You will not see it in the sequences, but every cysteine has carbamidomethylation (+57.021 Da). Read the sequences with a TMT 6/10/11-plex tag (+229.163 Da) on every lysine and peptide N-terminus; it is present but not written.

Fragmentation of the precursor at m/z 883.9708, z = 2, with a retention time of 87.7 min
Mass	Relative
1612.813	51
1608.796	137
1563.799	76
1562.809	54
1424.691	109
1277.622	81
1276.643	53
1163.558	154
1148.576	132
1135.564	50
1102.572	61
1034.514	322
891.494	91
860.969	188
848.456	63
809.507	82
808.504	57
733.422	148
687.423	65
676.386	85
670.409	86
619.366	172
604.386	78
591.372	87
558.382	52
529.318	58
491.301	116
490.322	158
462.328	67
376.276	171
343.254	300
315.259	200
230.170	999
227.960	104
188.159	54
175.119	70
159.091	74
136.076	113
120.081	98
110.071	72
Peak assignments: cleaved tag = 230.170, b7 = 1034.514, b1 = 343.254, a1 = 315.259, b3 = 619.366, y1 = 376.276, b2 = 490.322, b8 = 1163.558, y8 = 1148.576, y2 = 491.301, y10 = 1424.691, F immonium = 120.081, a3 = 591.372, b4 = 676.386, y9 = 1277.622, y3 = 604.386, W immonium = 159.091, a2 = 462.328, y5 = 848.456, b9 = 1276.643, a8 = 1135.564
Best hit: LFEGGWDEIS[Formyl]K
Confidence in the match: 0.90
Modifications: formylation on S10 | Formula: C76[13C]8H125N15[15N]2O24 | Calculated monoisotopic mass: 1765.9292 Da | Share of listed intensity explained: 69% | Bond coverage: 9 of 10 | Residues whose order the peaks leave open: G5-W6

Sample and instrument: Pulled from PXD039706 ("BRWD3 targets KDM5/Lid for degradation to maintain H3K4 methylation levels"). The sample was obtained from Drosophila melanogaster. Recorded for this sample: material: embryos; time: 18-24 h after egg laying; extract: anti-HA immunoprecipitation; mixed conditions: BRWD3-HA IP and Oregon-R control IP, 3 replicates each. Protein cleavage by trypsin. Fragmentation was carried out by HCD, with Orbitrap Fusion as the instrument.